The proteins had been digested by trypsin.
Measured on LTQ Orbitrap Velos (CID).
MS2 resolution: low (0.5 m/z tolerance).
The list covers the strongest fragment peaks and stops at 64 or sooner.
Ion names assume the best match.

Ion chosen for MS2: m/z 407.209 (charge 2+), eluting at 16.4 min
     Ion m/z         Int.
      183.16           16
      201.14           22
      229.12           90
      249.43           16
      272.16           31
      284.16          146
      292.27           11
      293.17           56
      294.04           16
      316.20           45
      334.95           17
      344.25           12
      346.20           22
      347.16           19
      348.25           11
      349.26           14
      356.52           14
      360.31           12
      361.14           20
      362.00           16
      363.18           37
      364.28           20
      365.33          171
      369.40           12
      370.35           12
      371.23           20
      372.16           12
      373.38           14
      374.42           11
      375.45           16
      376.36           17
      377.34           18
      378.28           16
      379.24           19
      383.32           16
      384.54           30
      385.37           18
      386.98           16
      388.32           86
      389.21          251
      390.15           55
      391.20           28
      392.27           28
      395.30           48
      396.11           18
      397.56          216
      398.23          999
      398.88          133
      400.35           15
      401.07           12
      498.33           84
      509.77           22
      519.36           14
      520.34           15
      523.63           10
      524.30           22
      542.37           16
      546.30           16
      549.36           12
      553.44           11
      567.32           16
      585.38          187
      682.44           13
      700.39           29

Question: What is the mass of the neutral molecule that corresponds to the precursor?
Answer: Using (m/z − 1.00728) × 2, the mass is 812.403 Da.

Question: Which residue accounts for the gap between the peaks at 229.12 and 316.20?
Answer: The observed gap, 87.08, agrees with the residue mass of serine (S), 87.03.

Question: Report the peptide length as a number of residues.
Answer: It contains 7 residues.

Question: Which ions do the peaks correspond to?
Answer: y2 +PR = 272.16, y4 +PE = 498.33, y5 +S = 585.38, y5 2+ = 293.17, y6 +D = 700.39, b2 +ID = 229.12, b3 +S = 316.20, y5-H2O 2+ = 284.16, b4-H2O = 395.30, b5-H2O = 524.30, a2 = 201.14, precursor-H2O 2+ = 398.23, b4-H2O isotope = 396.11

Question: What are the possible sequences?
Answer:
  IDSPEPR, very strong